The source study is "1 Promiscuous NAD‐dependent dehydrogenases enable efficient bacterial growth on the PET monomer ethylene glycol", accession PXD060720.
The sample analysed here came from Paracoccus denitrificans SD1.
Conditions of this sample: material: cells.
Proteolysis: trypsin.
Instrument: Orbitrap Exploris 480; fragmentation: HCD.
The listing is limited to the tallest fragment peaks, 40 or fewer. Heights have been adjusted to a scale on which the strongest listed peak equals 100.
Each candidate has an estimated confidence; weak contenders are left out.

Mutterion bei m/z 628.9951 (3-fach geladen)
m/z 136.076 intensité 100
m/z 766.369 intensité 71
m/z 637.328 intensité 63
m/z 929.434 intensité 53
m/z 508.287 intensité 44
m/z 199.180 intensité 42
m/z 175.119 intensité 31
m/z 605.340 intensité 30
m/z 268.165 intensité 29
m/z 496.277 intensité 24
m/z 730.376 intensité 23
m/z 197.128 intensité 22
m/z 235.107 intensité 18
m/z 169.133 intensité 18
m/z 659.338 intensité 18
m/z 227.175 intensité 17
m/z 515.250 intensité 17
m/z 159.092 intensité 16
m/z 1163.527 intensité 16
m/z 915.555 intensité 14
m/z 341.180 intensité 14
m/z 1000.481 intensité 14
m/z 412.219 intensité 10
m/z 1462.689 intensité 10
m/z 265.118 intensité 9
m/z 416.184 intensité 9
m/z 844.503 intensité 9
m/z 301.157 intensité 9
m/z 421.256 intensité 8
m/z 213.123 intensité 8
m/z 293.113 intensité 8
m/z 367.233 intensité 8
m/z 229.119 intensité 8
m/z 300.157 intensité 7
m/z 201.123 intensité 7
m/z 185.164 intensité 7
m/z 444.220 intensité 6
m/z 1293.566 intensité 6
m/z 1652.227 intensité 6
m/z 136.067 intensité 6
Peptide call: LLPVAVEYAYEESFVR 99%
PTMs: none
Molecular formula: C89H133N19O26
Explained intensity: 77%
Backbone bonds with an ion: 10 of 15
Protein's organism: Paracoccus denitrificans
Precursor neutral mass: 1883.963 Da
Order not fixed by the main ion series: P3-V4, A5-E7, F14-V15
Explained peaks: Imm-Y at 136.076 | y6 at 766.369 | y5 at 637.328 | y7 at 929.434 | y4 at 508.287 | a2 at 199.180 | y1 at 175.119 | int PVA at 268.165 | int PVAVE at 496.277 | int PV at 197.128 | int YA at 235.107 | int PV-28 at 169.133 | int PVAVEY at 659.338 | b2 at 227.175 | y9 at 1163.527 | y8 at 1000.481 | y12 at 1462.689 | int EY-28 at 265.118 | y3 at 421.256 | int EY at 293.113 | int PVAV at 367.233 | int VE at 229.119 | int AVE at 300.157 | int VE-28 at 201.123